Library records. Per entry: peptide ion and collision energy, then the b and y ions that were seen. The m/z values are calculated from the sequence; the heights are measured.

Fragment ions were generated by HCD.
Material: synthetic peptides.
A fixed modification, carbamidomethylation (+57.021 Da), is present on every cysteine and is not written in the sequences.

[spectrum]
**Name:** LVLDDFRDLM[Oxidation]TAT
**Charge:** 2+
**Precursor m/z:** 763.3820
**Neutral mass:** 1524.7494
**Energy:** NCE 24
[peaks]
120.066 <11> y1+
191.103 <9> y2+
213.160 <100> b2+
292.150 <11> y3+
326.244 <20> b3+
439.186 <6> y4+
441.271 <18> b4+
617.810 <17> b10++
657.306 <35> y11++
668.334 <34> b11++
703.366 <18> b6+
703.853 <37> b12++
706.840 <6> y12++
823.398 <16> y7+
859.467 <5> b7+
970.466 <13> y8+
974.494 <7> b8+
1085.493 <25> y9+
1087.578 <17> b9+
1200.520 <35> y10+
1234.614 <25> b10+
1313.604 <63> y11+
1335.661 <6> b11+

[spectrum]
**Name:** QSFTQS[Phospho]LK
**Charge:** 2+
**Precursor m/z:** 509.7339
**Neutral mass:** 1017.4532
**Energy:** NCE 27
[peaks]
147.113 <84> y1+
216.098 <20> b2+
260.197 <44> y2+
328.654 <12> y5++
402.189 <19> y6++
427.195 <47> y3+
555.254 <19> y4+
656.302 <100> y5+
803.370 <49> y6+

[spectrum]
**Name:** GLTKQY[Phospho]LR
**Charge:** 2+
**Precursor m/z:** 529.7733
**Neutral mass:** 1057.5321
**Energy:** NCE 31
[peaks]
171.113 <23> b2+
175.119 <20> y1+
272.160 <9> b3+
288.203 <7> y2+
394.197 <50> y5++
400.255 <2> b4+
444.721 <100> y6++
501.263 <11> y7++
528.314 <5> b5+
531.233 <35> y3+
659.291 <88> y4+
771.344 <4> b6+
787.386 <47> y5+
884.428 <3> b7+
888.434 <44> y6+

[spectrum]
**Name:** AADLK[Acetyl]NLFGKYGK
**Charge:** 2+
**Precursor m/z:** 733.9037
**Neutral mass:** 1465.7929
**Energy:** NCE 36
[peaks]
143.081 <32> b2+
147.113 <16> y1+
204.134 <36> y2+
258.108 <100> b3+
367.198 <52> y3+
371.193 <13> b4+
495.293 <15> y4+
541.298 <7> b5+
548.811 <8> y9++
552.314 <44> y5+
605.353 <5> y10++
655.341 <4> b6+
662.867 <4> y11++
699.382 <50> y6+
768.425 <7> b7+
812.466 <26> y7+
926.509 <52> y8+
1096.615 <29> y9+
1209.699 <5> y10+
1263.673 <1> b11+
1324.726 <5> y11+

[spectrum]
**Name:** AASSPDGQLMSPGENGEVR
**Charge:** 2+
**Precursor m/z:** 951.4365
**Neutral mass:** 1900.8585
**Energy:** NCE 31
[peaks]
143.081 <10> b2+
175.119 <9> y1+
230.114 <5> b3+
274.187 <13> y2+
317.146 <3> b4+
403.230 <1> y3+
414.198 <2> b5+
460.251 <5> y4+
529.225 <3> b6+
574.294 <13> y5+
586.247 <1> b7+
687.328 <1> y13++
703.337 <3> y6+
714.305 <4> b8+
760.358 <7> y7+
793.367 <17> y15++
827.389 <3> b9+
836.883 <3> y16++
857.411 <100> y8+
944.443 <75> y9+
958.430 <2> b10+
1075.484 <58> y10+
1188.568 <37> y11+
1316.626 <6> y12+
1373.648 <15> y13+
1488.675 <5> y14+
1585.728 <18> y15+
1672.760 <1> y16+

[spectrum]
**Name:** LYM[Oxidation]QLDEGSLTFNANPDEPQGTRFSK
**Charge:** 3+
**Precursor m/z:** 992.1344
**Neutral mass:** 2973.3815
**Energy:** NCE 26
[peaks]
147.113 <10> y1+
234.145 <12> y2+
277.155 <26> b2+
424.190 <29> b3+
460.751 <20> y8++
552.249 <16> b4+
631.312 <47> y11++
665.333 <20> b5+
688.334 <12> y12++
695.383 <13> y6+
780.874 <13> y14++
854.408 <19> y15++
904.932 <25> y16++
920.495 <32> y8+
1033.500 <40> y19++
1049.537 <26> y9+
1098.022 <36> y20++
1155.535 <100> y21++
1212.077 <33> y22++
1261.617 <73> y11+
1267.588 <27> b11+
1276.107 <25> y23++
1349.624 <21> y24++
1375.660 <19> y12+